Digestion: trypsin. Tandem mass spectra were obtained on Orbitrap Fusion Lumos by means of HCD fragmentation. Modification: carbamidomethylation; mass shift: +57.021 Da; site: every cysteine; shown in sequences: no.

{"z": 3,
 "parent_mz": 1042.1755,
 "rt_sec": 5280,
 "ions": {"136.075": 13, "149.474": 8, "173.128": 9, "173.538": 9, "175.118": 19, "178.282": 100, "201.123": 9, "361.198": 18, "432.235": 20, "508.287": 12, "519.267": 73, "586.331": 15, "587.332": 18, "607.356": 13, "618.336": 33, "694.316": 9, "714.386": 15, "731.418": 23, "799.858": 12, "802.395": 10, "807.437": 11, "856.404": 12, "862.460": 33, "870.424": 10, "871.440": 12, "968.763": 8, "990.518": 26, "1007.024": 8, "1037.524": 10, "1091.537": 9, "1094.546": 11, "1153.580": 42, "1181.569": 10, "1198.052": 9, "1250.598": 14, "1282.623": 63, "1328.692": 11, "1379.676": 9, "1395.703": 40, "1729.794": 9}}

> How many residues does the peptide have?
28 residues long.

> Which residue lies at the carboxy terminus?
Arginine, i.e. R.

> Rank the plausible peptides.
SLAVHVAETEGSSCTSLLEYQMLVSAWR
Est. probability: 99%

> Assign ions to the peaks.
m/z 175.118: y1 +R
m/z 361.198: y2 +W
m/z 432.235: y3 +A
m/z 519.267: y4 +S
m/z 618.336: y5 +V
m/z 731.418: y6 +L
m/z 862.460: y7 +M
m/z 990.518: y8 +Q
m/z 1153.580: y9 +Y
m/z 1282.623: y10 +E
m/z 1395.703: y11 +L
m/z 201.123: b2 +SL
m/z 508.287: b5 +AVH
m/z 607.356: b6 +V
m/z 807.437: b8 +AE
m/z 1037.524: b10 +TE
m/z 1094.546: b11 +G
m/z 1181.569: b12 +S
m/z 1729.794: b17
m/z 714.386: y6-NH3
m/z 1250.598: b13-H2O
m/z 799.858: b16-H2O^2
m/z 856.404: b17-H2O^2
m/z 173.128: a2
m/z 136.075: immonium Y

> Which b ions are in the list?
b2, b5, b6, b8, b10, b11, b12 and b17.

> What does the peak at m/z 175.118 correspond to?
The peak at m/z 175.118 is y1: the last residue (R), charge 1+.